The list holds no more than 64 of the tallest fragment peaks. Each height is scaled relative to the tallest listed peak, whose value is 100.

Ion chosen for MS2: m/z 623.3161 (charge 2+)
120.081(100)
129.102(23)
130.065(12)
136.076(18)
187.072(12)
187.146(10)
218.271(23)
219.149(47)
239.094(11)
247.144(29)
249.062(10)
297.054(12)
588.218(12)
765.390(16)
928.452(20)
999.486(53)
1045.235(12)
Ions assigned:
765.390,y7
928.452,y8 +Y
999.486,y9 +A
247.144,b2 +VF
219.149,a2
120.081,Imm-F
136.076,Imm-Y
Rank 1: VFAYSRPSTFA
Conf.: probable
Modifications: none
Chemical formula: C59H84N14O16
Mass error: -1.1 ppm
Intensity explained: 67%
Cleavages seen: 3 of 10
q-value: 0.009
Protein match: 60S ribosomal protein L20 (RPL20A, A0A229WC99)
Taxon: Aspergillus fumigatus

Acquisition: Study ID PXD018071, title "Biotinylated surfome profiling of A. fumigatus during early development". The sample was obtained from Aspergillus fumigatus CEA10. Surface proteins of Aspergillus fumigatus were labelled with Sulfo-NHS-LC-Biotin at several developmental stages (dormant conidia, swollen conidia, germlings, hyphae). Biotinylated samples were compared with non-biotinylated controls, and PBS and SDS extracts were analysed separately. Recorded for this sample: strain: CEA10; extract: SDS buffer extract. Peptides were produced with trypsin as the protease. The peptides were measured on Q Exactive HF.